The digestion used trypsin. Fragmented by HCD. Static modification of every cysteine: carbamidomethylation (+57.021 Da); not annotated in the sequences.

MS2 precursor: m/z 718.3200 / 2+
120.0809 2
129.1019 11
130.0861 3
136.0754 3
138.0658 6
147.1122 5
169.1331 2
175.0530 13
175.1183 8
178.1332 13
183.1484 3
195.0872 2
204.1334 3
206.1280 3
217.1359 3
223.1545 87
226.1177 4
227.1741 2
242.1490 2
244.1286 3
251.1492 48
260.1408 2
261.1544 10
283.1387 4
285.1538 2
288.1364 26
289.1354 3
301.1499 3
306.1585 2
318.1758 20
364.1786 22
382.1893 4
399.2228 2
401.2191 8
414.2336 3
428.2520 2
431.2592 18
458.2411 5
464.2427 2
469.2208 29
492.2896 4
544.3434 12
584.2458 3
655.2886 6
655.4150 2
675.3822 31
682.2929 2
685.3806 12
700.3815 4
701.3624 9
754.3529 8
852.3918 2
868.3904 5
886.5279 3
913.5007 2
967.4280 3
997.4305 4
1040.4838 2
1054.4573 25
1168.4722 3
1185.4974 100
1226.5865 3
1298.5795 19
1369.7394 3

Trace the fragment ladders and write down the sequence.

Converting the precursor at m/z 718.3200 (2+) to neutral mass gives 1434.625 Da.

y ladder (C-terminus first), start = water + proton (19.018):
y1 175.1183: +156.1005 = R
y2 306.1585: +131.0402 = M
y3 469.2208: +163.0623 = Y
y4 584.2458: +115.0250 = D
y5 655.2886: +71.0428 = A
y6 754.3529: +99.0643 = V
y7 868.3904: +114.0375 = N
y8 997.4305: +129.0401 = a gap consistent with E
y9 1054.4573: +57.0268 = G
y10 1185.4974: +131.0401 = M
y11 1298.5795: +113.0821 = L/I
Interval from the last y ion to the full peptide (MH+): 137.05 = H

b ladder, starting at 1.007 for a proton, read from the N-terminus:
b2 251.1492: +250.1419 = a gap that could be H + L/I
b3 382.1893: +131.0401 = M
b? 682.2929: +300.1036 = a gap that could be H + Y, or N + W
b? 852.3918: +170.0989 = a gap that could be A + V, or G + L/I
b? 967.4280: +115.0362 = D
From the final b ion to the whole peptide (MH+ minus water): 450.19 = a gap of unknown composition

Putting the steps together: HLMG(129.0401 Da)NVADYMR. This is not a full sequence. L stands for leucine or isoleucine, which have the same mass.

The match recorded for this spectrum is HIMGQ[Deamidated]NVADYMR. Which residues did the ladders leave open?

Gap 129.0401 -> Q[Deamidated] (129.043)
Its calculated mass is 1434.638 Da, and the precursor gives 1434.625.

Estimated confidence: 0.85
Fragment assignments:
* 1185.4974 = y10
* 223.1545 = a2
* 251.1492 = b2
* 469.2208 = y3
* 1054.4573 = y9
* 364.1786 = b3-18
* 1298.5795 = y11
* 754.3529 = y6
* 175.1183 = y1
* 655.2886 = y5
* 868.3904 = y7
* 997.4305 = y8
* 382.1893 = b3
* 136.0754 = imm. Y
* 584.2458 = y4
* 289.1354 = y2-17
* 967.4280 = b9
* 1168.4722 = y10-17
* 682.2929 = b6
* 285.1538 = NVA internal
* 306.1585 = y2
* 852.3918 = b8